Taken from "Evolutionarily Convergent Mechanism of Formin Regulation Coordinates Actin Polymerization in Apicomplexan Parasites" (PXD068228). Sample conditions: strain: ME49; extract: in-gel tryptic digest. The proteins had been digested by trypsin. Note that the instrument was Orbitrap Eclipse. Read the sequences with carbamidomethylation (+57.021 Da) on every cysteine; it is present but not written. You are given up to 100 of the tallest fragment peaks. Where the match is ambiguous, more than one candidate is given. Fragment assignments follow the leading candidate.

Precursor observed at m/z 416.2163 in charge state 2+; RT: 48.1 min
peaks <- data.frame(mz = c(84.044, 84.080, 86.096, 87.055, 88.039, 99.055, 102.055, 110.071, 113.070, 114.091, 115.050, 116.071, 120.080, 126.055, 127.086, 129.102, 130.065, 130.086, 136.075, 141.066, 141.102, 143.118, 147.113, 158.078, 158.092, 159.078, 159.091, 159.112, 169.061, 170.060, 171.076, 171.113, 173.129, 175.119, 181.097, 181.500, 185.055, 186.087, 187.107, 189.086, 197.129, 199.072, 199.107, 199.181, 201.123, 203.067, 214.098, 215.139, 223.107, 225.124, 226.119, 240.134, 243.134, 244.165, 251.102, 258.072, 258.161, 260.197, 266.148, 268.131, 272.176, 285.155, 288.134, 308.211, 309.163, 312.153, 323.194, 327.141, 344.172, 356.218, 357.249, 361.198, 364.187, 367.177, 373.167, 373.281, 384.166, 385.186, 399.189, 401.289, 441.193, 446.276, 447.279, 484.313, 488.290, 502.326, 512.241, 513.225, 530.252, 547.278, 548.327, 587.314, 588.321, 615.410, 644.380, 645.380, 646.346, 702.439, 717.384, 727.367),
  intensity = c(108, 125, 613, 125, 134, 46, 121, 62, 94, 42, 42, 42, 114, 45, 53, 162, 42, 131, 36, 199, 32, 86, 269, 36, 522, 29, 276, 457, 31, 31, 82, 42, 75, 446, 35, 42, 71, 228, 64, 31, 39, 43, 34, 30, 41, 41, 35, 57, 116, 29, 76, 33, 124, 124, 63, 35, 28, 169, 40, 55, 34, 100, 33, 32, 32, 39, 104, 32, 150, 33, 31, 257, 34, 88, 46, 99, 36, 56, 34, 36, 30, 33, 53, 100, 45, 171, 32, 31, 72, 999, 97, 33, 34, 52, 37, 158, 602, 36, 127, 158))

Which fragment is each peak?
- y(1) +K, 147.113
- y(2) +L, 260.197
- y(5) +EEQ, 646.346
- y(6) +A, 717.384
- b(2) +NA, 186.087
- y(1)-H2O, 129.102
- y(1)-NH3, 130.086
- b(2)-NH3, 169.061
- a(1), 87.055
- a(2), 158.092
- Imm-E-H2O, 84.044
- Imm-K-NH3, 84.080
- Imm-L/I, 86.096
- Imm-E, 102.055

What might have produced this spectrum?
NAEEQLK (confidence 0.85)
Probable second peptide in the scan: ESLELLK, 2+, precursor 416.24. Ions: y(3) 373.281, y(4) 502.326, y(5) 615.410, y(6) 702.439